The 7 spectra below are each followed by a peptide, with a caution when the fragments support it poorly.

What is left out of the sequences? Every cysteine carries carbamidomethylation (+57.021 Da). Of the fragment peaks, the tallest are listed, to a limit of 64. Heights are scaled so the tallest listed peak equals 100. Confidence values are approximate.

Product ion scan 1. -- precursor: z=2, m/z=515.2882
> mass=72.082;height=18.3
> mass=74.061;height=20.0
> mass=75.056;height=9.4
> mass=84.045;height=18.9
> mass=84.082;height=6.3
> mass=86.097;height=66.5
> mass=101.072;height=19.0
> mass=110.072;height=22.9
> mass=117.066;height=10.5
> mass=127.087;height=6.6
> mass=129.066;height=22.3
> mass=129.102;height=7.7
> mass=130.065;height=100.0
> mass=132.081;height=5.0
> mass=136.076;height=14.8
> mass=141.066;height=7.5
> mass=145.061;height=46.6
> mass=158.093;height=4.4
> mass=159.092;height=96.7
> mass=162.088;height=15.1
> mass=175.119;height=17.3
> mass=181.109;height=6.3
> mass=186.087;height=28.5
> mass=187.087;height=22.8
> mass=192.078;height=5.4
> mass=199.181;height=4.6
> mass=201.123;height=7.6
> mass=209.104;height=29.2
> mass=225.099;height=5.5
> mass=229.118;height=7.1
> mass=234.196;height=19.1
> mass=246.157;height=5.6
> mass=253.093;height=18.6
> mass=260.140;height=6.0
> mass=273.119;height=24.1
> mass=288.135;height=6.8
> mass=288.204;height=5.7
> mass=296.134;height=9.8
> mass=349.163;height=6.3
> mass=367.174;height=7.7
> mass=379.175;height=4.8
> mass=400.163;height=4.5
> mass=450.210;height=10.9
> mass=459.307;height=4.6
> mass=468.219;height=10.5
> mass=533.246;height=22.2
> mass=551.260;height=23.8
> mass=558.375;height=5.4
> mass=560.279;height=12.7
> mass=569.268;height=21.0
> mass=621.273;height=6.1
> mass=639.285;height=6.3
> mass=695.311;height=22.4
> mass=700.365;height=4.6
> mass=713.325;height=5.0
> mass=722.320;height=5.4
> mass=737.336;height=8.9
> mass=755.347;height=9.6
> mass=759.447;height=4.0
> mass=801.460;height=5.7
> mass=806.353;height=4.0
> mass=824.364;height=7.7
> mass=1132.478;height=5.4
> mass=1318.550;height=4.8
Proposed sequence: LDDQVK[Carbamyl]IR
Est. probability: 40%
Observed mass: 1028.562 Da
Peak identities:
> mass=72.082;height=18.3 = imm(V)
> mass=74.061;height=20.0 = ?
> mass=75.056;height=9.4 = ?
> mass=84.045;height=18.9 = imm(Q-NH3)
> mass=84.082;height=6.3 = ?
> mass=86.097;height=66.5 = imm(L/I)
> mass=101.072;height=19.0 = imm(Q)
> mass=110.072;height=22.9 = ?
> mass=117.066;height=10.5 = ?
> mass=127.087;height=6.6 = ?
> mass=129.066;height=22.3 = ?
> mass=129.102;height=7.7 = ?
> mass=130.065;height=100.0 = ?
> mass=132.081;height=5.0 = ?
> mass=136.076;height=14.8 = ?
> mass=141.066;height=7.5 = ?
> mass=145.061;height=46.6 = ?
> mass=158.093;height=4.4 = y1-NH3
> mass=159.092;height=96.7 = ?
> mass=162.088;height=15.1 = ?
> mass=175.119;height=17.3 = y1
> mass=181.109;height=6.3 = ?
> mass=186.087;height=28.5 = ?
> mass=187.087;height=22.8 = ?
> mass=192.078;height=5.4 = ?
> mass=199.181;height=4.6 = ?
> mass=201.123;height=7.6 = a2
> mass=209.104;height=29.2 = ?
> mass=225.099;height=5.5 = ?
> mass=229.118;height=7.1 = b2
> mass=234.196;height=19.1 = ?
> mass=246.157;height=5.6 = ?
> mass=253.093;height=18.6 = ?
> mass=260.140;height=6.0 = ?
> mass=273.119;height=24.1 = ?
> mass=288.135;height=6.8 = ?
> mass=288.204;height=5.7 = y2
> mass=296.134;height=9.8 = ?
> mass=349.163;height=6.3 = ?
> mass=367.174;height=7.7 = ?
> mass=379.175;height=4.8 = ?
> mass=400.163;height=4.5 = ?
> mass=450.210;height=10.9 = ?
> mass=459.307;height=4.6 = y3
> mass=468.219;height=10.5 = ?
> mass=533.246;height=22.2 = ?
> mass=551.260;height=23.8 = ?
> mass=558.375;height=5.4 = y4
> mass=560.279;height=12.7 = ?
> mass=569.268;height=21.0 = ?
> mass=621.273;height=6.1 = ?
> mass=639.285;height=6.3 = ?
> mass=695.311;height=22.4 = ?
> mass=700.365;height=4.6 = ?
> mass=713.325;height=5.0 = ?
> mass=722.320;height=5.4 = ?
> mass=737.336;height=8.9 = ?
> mass=755.347;height=9.6 = ?
> mass=759.447;height=4.0 = ?
> mass=801.460;height=5.7 = y6
> mass=806.353;height=4.0 = ?
> mass=824.364;height=7.7 = ?
> mass=1132.478;height=5.4 = ?
> mass=1318.550;height=4.8 = ?

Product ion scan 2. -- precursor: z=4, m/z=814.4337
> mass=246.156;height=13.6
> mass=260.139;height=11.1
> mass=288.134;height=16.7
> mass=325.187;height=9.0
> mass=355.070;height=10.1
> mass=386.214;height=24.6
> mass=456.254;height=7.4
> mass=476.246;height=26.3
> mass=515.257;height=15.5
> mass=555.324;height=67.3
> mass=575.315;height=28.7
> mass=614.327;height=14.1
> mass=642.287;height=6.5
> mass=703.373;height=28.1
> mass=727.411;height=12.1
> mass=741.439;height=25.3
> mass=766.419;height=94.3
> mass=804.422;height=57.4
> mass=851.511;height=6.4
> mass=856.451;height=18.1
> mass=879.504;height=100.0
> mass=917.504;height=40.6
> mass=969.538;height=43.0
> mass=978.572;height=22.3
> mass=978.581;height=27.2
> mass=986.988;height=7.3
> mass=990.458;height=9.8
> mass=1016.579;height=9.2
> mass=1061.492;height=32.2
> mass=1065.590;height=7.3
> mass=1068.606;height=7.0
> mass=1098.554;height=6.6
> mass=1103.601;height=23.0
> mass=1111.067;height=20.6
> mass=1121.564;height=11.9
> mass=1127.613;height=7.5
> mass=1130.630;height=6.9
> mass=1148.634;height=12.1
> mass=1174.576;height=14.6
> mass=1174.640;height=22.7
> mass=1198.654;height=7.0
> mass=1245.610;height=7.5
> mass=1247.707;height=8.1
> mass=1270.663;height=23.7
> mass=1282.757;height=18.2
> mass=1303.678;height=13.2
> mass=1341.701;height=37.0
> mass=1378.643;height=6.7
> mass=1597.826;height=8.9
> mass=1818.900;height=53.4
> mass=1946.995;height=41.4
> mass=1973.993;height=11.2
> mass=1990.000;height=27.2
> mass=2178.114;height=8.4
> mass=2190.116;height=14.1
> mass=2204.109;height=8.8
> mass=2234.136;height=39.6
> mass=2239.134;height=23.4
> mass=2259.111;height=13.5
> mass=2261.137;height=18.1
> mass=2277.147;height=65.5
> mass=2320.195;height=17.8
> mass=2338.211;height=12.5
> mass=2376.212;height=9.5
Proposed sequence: RADLVPNLVSTVK[Carbamyl]GYASHEASVLTQVTEAR
Est. probability: 85%
Theoretical neutral mass: 3253.7055 Da | Precursor mass error: +0.1 ppm | Bonds covered: 18 of 29 | Observed mass: 3253.706 Da
Peak identities:
> mass=246.156;height=13.6 = y2
> mass=260.139;height=11.1 = ?
> mass=288.134;height=16.7 = ?
> mass=325.187;height=9.0 = internal-PNL
> mass=355.070;height=10.1 = ?
> mass=386.214;height=24.6 = ?
> mass=456.254;height=7.4 = b4
> mass=476.246;height=26.3 = y4
> mass=515.257;height=15.5 = ?
> mass=555.324;height=67.3 = b5
> mass=575.315;height=28.7 = y5
> mass=614.327;height=14.1 = ?
> mass=642.287;height=6.5 = ?
> mass=703.373;height=28.1 = y6
> mass=727.411;height=12.1 = ?
> mass=741.439;height=25.3 = ?
> mass=766.419;height=94.3 = b7
> mass=804.422;height=57.4 = y7
> mass=851.511;height=6.4 = a8
> mass=856.451;height=18.1 = ?
> mass=879.504;height=100.0 = b8
> mass=917.504;height=40.6 = y8
> mass=969.538;height=43.0 = ?
> mass=978.572;height=22.3 = b9
> mass=978.581;height=27.2 = ?
> mass=986.988;height=7.3 = y18-NH3^2
> mass=990.458;height=9.8 = ?
> mass=1016.579;height=9.2 = y9
> mass=1061.492;height=32.2 = ?
> mass=1065.590;height=7.3 = ?
> mass=1068.606;height=7.0 = ?
> mass=1098.554;height=6.6 = ?
> mass=1103.601;height=23.0 = y10
> mass=1111.067;height=20.6 = b21-H2O^2
> mass=1121.564;height=11.9 = ?
> mass=1127.613;height=7.5 = ?
> mass=1130.630;height=6.9 = ?
> mass=1148.634;height=12.1 = b11-H2O
> mass=1174.576;height=14.6 = ?
> mass=1174.640;height=22.7 = y11
> mass=1198.654;height=7.0 = ?
> mass=1245.610;height=7.5 = ?
> mass=1247.707;height=8.1 = b12-H2O
> mass=1270.663;height=23.7 = ?
> mass=1282.757;height=18.2 = ?
> mass=1303.678;height=13.2 = y12
> mass=1341.701;height=37.0 = y25-H2O^2
> mass=1378.643;height=6.7 = ?
> mass=1597.826;height=8.9 = ?
> mass=1818.900;height=53.4 = y17
> mass=1946.995;height=41.4 = ?
> mass=1973.993;height=11.2 = ?
> mass=1990.000;height=27.2 = y18
> mass=2178.114;height=8.4 = ?
> mass=2190.116;height=14.1 = y20
> mass=2204.109;height=8.8 = ?
> mass=2234.136;height=39.6 = ?
> mass=2239.134;height=23.4 = b21
> mass=2259.111;height=13.5 = ?
> mass=2261.137;height=18.1 = ?
> mass=2277.147;height=65.5 = y21
> mass=2320.195;height=17.8 = b22-H2O
> mass=2338.211;height=12.5 = b22
> mass=2376.212;height=9.5 = y22

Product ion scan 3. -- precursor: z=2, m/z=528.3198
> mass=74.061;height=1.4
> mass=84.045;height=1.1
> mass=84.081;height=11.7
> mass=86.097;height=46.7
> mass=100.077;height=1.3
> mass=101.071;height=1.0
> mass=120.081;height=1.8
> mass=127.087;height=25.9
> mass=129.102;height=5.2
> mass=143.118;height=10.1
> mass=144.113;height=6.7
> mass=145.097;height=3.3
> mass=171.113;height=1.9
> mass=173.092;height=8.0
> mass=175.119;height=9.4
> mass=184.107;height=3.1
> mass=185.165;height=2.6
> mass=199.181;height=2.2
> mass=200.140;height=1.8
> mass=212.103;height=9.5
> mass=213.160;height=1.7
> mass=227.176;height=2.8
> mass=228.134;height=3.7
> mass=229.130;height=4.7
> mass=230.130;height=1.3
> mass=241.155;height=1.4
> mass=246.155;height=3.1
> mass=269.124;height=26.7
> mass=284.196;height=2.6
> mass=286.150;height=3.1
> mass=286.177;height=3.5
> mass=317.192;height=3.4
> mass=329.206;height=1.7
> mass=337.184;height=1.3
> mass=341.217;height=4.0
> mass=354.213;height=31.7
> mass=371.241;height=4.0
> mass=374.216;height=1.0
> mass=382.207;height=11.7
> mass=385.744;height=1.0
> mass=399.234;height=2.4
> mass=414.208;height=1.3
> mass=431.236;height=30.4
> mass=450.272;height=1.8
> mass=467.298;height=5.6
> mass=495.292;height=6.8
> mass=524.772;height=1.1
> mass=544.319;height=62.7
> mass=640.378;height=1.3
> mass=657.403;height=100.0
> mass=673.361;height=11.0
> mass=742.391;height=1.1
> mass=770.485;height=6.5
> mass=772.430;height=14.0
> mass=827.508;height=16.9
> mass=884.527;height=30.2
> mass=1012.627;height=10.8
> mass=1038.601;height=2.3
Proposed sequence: K[Carbamyl]GGILINAAR
Est. probability: 85%
Theoretical neutral mass: 1054.6247 Da | Precursor mass error: +0.3 ppm | Bonds covered: 9 of 9 | Observed mass: 1054.625 Da
Peak identities:
> mass=74.061;height=1.4 = ?
> mass=84.045;height=1.1 = ?
> mass=84.081;height=11.7 = ?
> mass=86.097;height=46.7 = imm(L/I)
> mass=100.077;height=1.3 = ?
> mass=101.071;height=1.0 = ?
> mass=120.081;height=1.8 = ?
> mass=127.087;height=25.9 = ?
> mass=129.102;height=5.2 = ?
> mass=143.118;height=10.1 = internal-GI-CO
> mass=144.113;height=6.7 = a1
> mass=145.097;height=3.3 = ?
> mass=171.113;height=1.9 = internal-GI
> mass=173.092;height=8.0 = ?
> mass=175.119;height=9.4 = y1
> mass=184.107;height=3.1 = ?
> mass=185.165;height=2.6 = ?
> mass=199.181;height=2.2 = internal-IL-CO
> mass=200.140;height=1.8 = internal-IN-CO
> mass=212.103;height=9.5 = b2-NH3
> mass=213.160;height=1.7 = ?
> mass=227.176;height=2.8 = internal-IL
> mass=228.134;height=3.7 = internal-IN
> mass=229.130;height=4.7 = b2
> mass=230.130;height=1.3 = ?
> mass=241.155;height=1.4 = ?
> mass=246.155;height=3.1 = y2
> mass=269.124;height=26.7 = b3-NH3
> mass=284.196;height=2.6 = internal-GIL
> mass=286.150;height=3.1 = b3
> mass=286.177;height=3.5 = ?
> mass=317.192;height=3.4 = y3
> mass=329.206;height=1.7 = y6^2
> mass=337.184;height=1.3 = ?
> mass=341.217;height=4.0 = internal-LIN
> mass=354.213;height=31.7 = ?
> mass=371.241;height=4.0 = a4
> mass=374.216;height=1.0 = ?
> mass=382.207;height=11.7 = b4-NH3
> mass=385.744;height=1.0 = y7^2
> mass=399.234;height=2.4 = b4
> mass=414.208;height=1.3 = y4-NH3
> mass=431.236;height=30.4 = y4
> mass=450.272;height=1.8 = ?
> mass=467.298;height=5.6 = ?
> mass=495.292;height=6.8 = b5-NH3
> mass=524.772;height=1.1 = ?
> mass=544.319;height=62.7 = y5
> mass=640.378;height=1.3 = y6-NH3
> mass=657.403;height=100.0 = y6
> mass=673.361;height=11.0 = ?
> mass=742.391;height=1.1 = ?
> mass=770.485;height=6.5 = y7
> mass=772.430;height=14.0 = ?
> mass=827.508;height=16.9 = y8
> mass=884.527;height=30.2 = y9
> mass=1012.627;height=10.8 = ?
> mass=1038.601;height=2.3 = ?

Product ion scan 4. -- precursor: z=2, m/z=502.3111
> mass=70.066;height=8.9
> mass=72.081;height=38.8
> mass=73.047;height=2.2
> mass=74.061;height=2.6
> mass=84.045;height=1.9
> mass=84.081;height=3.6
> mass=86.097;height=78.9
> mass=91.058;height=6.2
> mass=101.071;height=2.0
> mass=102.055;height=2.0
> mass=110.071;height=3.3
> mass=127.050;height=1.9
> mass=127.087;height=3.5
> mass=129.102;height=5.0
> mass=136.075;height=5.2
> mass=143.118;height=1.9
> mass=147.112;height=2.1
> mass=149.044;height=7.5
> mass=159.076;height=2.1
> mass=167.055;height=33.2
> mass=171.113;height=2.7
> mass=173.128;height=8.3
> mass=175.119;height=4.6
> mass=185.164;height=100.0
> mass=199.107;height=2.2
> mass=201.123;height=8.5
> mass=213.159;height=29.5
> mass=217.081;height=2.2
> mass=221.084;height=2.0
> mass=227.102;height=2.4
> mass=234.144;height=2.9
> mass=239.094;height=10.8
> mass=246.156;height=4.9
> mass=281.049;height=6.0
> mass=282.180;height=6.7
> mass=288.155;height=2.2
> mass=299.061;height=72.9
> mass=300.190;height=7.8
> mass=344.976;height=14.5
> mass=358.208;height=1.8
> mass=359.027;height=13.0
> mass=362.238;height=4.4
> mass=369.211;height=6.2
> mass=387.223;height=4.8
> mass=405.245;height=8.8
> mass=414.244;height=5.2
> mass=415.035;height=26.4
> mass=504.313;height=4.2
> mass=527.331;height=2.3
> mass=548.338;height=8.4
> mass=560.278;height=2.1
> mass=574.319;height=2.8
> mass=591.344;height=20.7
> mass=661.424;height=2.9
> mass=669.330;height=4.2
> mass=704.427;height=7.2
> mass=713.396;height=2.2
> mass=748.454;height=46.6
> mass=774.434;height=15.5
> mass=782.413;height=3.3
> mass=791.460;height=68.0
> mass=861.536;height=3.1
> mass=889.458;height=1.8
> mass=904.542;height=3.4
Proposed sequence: VISLSVK[Carbamyl]SK
Est. probability: 90%
Theoretical neutral mass: 1002.6073 Da | Precursor mass error: +0.3 ppm | Bonds covered: 8 of 8 | Observed mass: 1002.608 Da
Peak identities:
> mass=70.066;height=8.9 = ?
> mass=72.081;height=38.8 = imm(V)
> mass=73.047;height=2.2 = ?
> mass=74.061;height=2.6 = ?
> mass=84.045;height=1.9 = ?
> mass=84.081;height=3.6 = imm(K-NH3)
> mass=86.097;height=78.9 = imm(L/I)
> mass=91.058;height=6.2 = ?
> mass=101.071;height=2.0 = ?
> mass=102.055;height=2.0 = ?
> mass=110.071;height=3.3 = ?
> mass=127.050;height=1.9 = ?
> mass=127.087;height=3.5 = ?
> mass=129.102;height=5.0 = y1-H2O
> mass=136.075;height=5.2 = ?
> mass=143.118;height=1.9 = ?
> mass=147.112;height=2.1 = y1
> mass=149.044;height=7.5 = ?
> mass=159.076;height=2.1 = ?
> mass=167.055;height=33.2 = ?
> mass=171.113;height=2.7 = ?
> mass=173.128;height=8.3 = internal-IS-CO
> mass=175.119;height=4.6 = ?
> mass=185.164;height=100.0 = a2
> mass=199.107;height=2.2 = ?
> mass=201.123;height=8.5 = internal-IS
> mass=213.159;height=29.5 = b2
> mass=217.081;height=2.2 = ?
> mass=221.084;height=2.0 = ?
> mass=227.102;height=2.4 = ?
> mass=234.144;height=2.9 = y2
> mass=239.094;height=10.8 = ?
> mass=246.156;height=4.9 = ?
> mass=281.049;height=6.0 = ?
> mass=282.180;height=6.7 = b3-H2O
> mass=288.155;height=2.2 = internal-SLS
> mass=299.061;height=72.9 = ?
> mass=300.190;height=7.8 = b3
> mass=344.976;height=14.5 = ?
> mass=358.208;height=1.8 = internal-SVK[Carbamyl]
> mass=359.027;height=13.0 = ?
> mass=362.238;height=4.4 = ?
> mass=369.211;height=6.2 = ?
> mass=387.223;height=4.8 = internal-SLSV
> mass=405.245;height=8.8 = y3
> mass=414.244;height=5.2 = ?
> mass=415.035;height=26.4 = ?
> mass=504.313;height=4.2 = y4
> mass=527.331;height=2.3 = ?
> mass=548.338;height=8.4 = ?
> mass=560.278;height=2.1 = ?
> mass=574.319;height=2.8 = y5-NH3
> mass=591.344;height=20.7 = y5
> mass=661.424;height=2.9 = ?
> mass=669.330;height=4.2 = ?
> mass=704.427;height=7.2 = y6
> mass=713.396;height=2.2 = ?
> mass=748.454;height=46.6 = ?
> mass=774.434;height=15.5 = y7-NH3
> mass=782.413;height=3.3 = ?
> mass=791.460;height=68.0 = y7
> mass=861.536;height=3.1 = ?
> mass=889.458;height=1.8 = ?
> mass=904.542;height=3.4 = y8

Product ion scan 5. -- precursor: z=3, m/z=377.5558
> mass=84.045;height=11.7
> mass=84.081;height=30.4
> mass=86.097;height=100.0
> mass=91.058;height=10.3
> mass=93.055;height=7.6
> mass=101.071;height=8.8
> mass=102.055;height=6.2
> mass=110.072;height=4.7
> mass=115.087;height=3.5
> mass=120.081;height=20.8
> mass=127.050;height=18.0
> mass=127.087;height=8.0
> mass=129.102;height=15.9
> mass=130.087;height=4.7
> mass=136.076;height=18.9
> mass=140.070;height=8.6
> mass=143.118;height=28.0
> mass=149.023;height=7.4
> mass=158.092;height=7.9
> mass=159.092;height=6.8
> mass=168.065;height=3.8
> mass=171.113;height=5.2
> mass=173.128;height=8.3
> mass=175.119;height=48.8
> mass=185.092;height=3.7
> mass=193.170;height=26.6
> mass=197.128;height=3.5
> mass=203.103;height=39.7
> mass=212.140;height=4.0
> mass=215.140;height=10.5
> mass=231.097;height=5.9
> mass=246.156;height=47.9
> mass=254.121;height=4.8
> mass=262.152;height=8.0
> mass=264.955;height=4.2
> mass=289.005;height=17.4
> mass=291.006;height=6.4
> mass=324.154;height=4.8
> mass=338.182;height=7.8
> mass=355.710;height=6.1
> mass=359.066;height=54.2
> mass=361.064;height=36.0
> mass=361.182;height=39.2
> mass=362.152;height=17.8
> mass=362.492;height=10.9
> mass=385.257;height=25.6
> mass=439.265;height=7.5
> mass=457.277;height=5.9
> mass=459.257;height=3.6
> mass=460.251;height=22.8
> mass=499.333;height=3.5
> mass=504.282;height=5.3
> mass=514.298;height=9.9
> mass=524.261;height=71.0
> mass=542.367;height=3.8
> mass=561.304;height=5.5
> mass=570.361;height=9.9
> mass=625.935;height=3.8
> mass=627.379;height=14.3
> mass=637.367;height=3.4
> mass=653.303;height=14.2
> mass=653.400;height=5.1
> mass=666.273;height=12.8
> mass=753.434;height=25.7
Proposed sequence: KLGASLTVN[Deamidated]AR
Est. probability: 99%
Theoretical neutral mass: 1129.6455 Da | Precursor mass error: +0.0 ppm | Bonds covered: 6 of 10 | Observed mass: 1129.646 Da
Peak identities:
> mass=84.045;height=11.7 = ?
> mass=84.081;height=30.4 = imm(K-NH3)
> mass=86.097;height=100.0 = imm(L/I)
> mass=91.058;height=10.3 = ?
> mass=93.055;height=7.6 = ?
> mass=101.071;height=8.8 = ?
> mass=102.055;height=6.2 = ?
> mass=110.072;height=4.7 = ?
> mass=115.087;height=3.5 = ?
> mass=120.081;height=20.8 = ?
> mass=127.050;height=18.0 = ?
> mass=127.087;height=8.0 = ?
> mass=129.102;height=15.9 = ?
> mass=130.087;height=4.7 = ?
> mass=136.076;height=18.9 = ?
> mass=140.070;height=8.6 = ?
> mass=143.118;height=28.0 = ?
> mass=149.023;height=7.4 = ?
> mass=158.092;height=7.9 = y1-NH3
> mass=159.092;height=6.8 = ?
> mass=168.065;height=3.8 = ?
> mass=171.113;height=5.2 = ?
> mass=173.128;height=8.3 = ?
> mass=175.119;height=48.8 = y1
> mass=185.092;height=3.7 = ?
> mass=193.170;height=26.6 = ?
> mass=197.128;height=3.5 = ?
> mass=203.103;height=39.7 = ?
> mass=212.140;height=4.0 = ?
> mass=215.140;height=10.5 = ?
> mass=231.097;height=5.9 = ?
> mass=246.156;height=47.9 = y2
> mass=254.121;height=4.8 = ?
> mass=262.152;height=8.0 = ?
> mass=264.955;height=4.2 = ?
> mass=289.005;height=17.4 = ?
> mass=291.006;height=6.4 = ?
> mass=324.154;height=4.8 = ?
> mass=338.182;height=7.8 = ?
> mass=355.710;height=6.1 = ?
> mass=359.066;height=54.2 = ?
> mass=361.064;height=36.0 = ?
> mass=361.182;height=39.2 = y3
> mass=362.152;height=17.8 = ?
> mass=362.492;height=10.9 = ?
> mass=385.257;height=25.6 = ?
> mass=439.265;height=7.5 = b5-H2O
> mass=457.277;height=5.9 = b5
> mass=459.257;height=3.6 = ?
> mass=460.251;height=22.8 = y4
> mass=499.333;height=3.5 = ?
> mass=504.282;height=5.3 = ?
> mass=514.298;height=9.9 = ?
> mass=524.261;height=71.0 = ?
> mass=542.367;height=3.8 = a6
> mass=561.304;height=5.5 = y5
> mass=570.361;height=9.9 = b6
> mass=625.935;height=3.8 = ?
> mass=627.379;height=14.3 = ?
> mass=637.367;height=3.4 = ?
> mass=653.303;height=14.2 = ?
> mass=653.400;height=5.1 = b7-H2O
> mass=666.273;height=12.8 = ?
> mass=753.434;height=25.7 = ?

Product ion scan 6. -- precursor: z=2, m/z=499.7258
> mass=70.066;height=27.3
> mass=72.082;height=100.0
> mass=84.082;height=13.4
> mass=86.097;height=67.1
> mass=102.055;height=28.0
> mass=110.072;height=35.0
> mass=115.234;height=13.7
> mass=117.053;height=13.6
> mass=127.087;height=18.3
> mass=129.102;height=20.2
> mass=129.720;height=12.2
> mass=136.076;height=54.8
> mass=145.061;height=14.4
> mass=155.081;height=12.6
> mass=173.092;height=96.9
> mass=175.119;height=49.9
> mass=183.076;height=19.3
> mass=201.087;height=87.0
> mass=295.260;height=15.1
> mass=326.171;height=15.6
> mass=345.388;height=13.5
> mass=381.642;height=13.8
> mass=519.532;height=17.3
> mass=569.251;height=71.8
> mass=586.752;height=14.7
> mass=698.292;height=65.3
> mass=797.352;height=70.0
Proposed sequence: AEVEAYCR as its M+1 isotope
Est. probability: 98%
Theoretical neutral mass: 996.4335 Da | Bonds covered: 4 of 7 | Observed mass: 997.437 Da (M+1 peak)
Peak identities:
> mass=70.066;height=27.3 = ?
> mass=72.082;height=100.0 = imm(V)
> mass=84.082;height=13.4 = ?
> mass=86.097;height=67.1 = ?
> mass=102.055;height=28.0 = imm(E)
> mass=110.072;height=35.0 = ?
> mass=115.234;height=13.7 = ?
> mass=117.053;height=13.6 = ?
> mass=127.087;height=18.3 = ?
> mass=129.102;height=20.2 = ?
> mass=129.720;height=12.2 = ?
> mass=136.076;height=54.8 = imm(Y)
> mass=145.061;height=14.4 = ?
> mass=155.081;height=12.6 = ?
> mass=173.092;height=96.9 = a2
> mass=175.119;height=49.9 = y1
> mass=183.076;height=19.3 = b2-H2O
> mass=201.087;height=87.0 = b2
> mass=295.260;height=15.1 = ?
> mass=326.171;height=15.6 = ?
> mass=345.388;height=13.5 = ?
> mass=381.642;height=13.8 = ?
> mass=519.532;height=17.3 = ?
> mass=569.251;height=71.8 = y4
> mass=586.752;height=14.7 = ?
> mass=698.292;height=65.3 = y5
> mass=797.352;height=70.0 = y6

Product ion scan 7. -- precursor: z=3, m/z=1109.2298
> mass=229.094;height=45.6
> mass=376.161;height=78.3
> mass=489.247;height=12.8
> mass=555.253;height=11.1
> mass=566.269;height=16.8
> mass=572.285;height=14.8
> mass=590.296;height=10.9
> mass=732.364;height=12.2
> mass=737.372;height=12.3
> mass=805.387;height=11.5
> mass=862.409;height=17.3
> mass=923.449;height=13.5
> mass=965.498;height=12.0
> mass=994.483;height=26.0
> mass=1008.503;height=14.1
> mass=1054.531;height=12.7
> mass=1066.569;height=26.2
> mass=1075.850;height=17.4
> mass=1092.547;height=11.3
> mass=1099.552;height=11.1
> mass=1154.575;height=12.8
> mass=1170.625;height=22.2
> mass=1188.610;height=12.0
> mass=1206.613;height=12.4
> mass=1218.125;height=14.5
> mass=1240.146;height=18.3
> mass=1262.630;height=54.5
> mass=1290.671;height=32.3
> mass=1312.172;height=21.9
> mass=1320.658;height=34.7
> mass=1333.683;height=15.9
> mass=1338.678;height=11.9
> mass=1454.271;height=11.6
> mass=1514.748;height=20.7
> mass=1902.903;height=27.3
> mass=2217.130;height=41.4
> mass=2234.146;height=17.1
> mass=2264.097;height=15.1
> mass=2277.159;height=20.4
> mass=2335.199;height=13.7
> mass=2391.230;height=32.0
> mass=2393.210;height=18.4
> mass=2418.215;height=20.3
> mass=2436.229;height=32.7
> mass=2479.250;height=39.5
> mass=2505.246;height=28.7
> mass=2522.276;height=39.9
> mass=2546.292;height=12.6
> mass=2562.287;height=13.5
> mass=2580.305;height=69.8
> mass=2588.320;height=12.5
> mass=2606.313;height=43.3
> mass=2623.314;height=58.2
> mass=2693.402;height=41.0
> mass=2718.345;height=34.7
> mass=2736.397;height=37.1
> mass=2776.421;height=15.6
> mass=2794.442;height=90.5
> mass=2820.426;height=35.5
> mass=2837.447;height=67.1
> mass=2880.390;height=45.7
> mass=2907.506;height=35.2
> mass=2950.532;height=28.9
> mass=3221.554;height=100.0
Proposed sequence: unassigned
Observed mass: 3324.668 Da

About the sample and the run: Sample: Pseudomonas aeruginosa BWHPSA046. enzyme=trypsin. Recorded on Q Exactive Plus. Processing: isotope clusters collapsed and converted to charge 1; other peaks left as measured.